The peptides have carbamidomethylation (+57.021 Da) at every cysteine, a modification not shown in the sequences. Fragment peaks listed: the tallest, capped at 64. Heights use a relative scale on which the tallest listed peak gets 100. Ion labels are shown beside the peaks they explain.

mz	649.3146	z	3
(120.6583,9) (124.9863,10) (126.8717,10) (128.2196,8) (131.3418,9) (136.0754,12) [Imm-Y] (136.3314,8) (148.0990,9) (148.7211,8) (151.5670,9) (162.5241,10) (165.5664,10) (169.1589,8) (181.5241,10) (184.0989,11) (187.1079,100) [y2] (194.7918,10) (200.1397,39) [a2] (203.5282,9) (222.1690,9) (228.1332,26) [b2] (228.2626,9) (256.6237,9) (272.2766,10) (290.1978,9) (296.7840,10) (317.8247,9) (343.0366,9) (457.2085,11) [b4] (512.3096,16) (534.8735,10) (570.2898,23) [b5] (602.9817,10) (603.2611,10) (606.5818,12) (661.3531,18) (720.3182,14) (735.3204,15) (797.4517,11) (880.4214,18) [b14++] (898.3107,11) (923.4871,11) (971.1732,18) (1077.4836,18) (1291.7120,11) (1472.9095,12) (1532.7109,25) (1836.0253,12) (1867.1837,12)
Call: NINDLLNK(+100.02)DFYHATPA [tentative]
Precursor neutral mass: 1944.922 Da

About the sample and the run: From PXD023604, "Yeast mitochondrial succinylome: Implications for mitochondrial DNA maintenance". The sample was taken from Saccharomyces cerevisiae. The sample: material: mitochondria (mitoplasts); genotype: wild type; extract: anti-succinyllysine enrichment. Digestion was done with trypsin. Instrument: LTQ Orbitrap Elite (fragmentation by HCD).